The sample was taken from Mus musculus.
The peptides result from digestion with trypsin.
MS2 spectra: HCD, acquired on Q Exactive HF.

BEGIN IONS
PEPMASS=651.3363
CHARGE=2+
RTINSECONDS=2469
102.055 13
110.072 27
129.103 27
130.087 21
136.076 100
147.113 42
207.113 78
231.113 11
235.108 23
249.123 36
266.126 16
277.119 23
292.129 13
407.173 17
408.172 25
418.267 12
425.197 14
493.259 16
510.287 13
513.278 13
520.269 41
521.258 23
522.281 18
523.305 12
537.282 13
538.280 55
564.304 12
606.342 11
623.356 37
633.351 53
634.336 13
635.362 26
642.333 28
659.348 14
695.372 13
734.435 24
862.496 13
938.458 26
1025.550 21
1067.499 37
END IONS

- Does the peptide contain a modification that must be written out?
  No, none to report.

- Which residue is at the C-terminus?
  K = lysine.

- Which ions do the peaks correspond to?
  147.113 is y1 +K, 522.281 is y4 +HTH, 635.362 is y5 +L, 734.435 is y6 +V, 862.496 is y7 +Q, 1025.550 is y8 +Y, 513.278 is y8 2+, 277.119 is b2 +EF, 129.103 is y1-H2O, 130.087 is y1-NH3, 102.055 is a1, 249.123 is a2, 642.333 is p-H2O 2+, 110.072 is immonium H, 136.076 is immonium Y

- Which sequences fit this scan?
    EFYQVLHTHK (confident, 99%)